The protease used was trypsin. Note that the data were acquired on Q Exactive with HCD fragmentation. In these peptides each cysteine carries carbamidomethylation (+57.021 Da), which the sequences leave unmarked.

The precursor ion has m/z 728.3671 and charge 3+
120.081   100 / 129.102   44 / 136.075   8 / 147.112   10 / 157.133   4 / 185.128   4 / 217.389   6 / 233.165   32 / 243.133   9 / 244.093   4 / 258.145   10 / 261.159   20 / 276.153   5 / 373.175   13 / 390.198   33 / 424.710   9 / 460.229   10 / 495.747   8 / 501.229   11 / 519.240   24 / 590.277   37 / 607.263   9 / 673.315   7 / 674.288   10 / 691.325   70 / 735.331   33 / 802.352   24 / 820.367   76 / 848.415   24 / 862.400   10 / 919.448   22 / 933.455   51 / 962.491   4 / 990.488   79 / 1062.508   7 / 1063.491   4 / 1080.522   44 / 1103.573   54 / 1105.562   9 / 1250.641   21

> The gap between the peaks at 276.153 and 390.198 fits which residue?
Difference 114.045, in line with asparagine (N) (residue mass 114.043).

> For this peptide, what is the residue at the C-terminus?
K (lysine).

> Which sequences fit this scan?
KEGYEQIAAIFLETAENEK (99%)

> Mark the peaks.
Imm-F 120.081, b9 990.488, y7 820.367, y6 691.325, b10 1103.573, y8 933.455, y1-H2O 129.102, y9 1080.522, y5 590.277, b6 735.331, y3 390.198, IF-CO internal 233.165, y7-H2O 802.352, y4 519.240, b7 848.415, b8 919.448, b11 1250.641, IF internal 261.159, y3-NH3 373.175, y4-H2O 501.229, b8(2+) 460.229, b2 258.145, y1 147.112, LE internal 243.133, b7(2+) 424.710, b9(2+) 495.747, Imm-Y 136.075, y6-H2O 673.315, y9-H2O 1062.508, y2 276.153, IA internal 185.128, IA-CO internal 157.133, y9-NH3 1063.491, EN internal 244.093, a9 962.491

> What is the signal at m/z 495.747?
The identity of the m/z 495.747 peak is b9(2+): the first 9 residues (KEGYEQIAA), charge 2+.

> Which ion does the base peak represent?
m/z 120.081 represents Imm-F, namely the immonium ion of phenylalanine.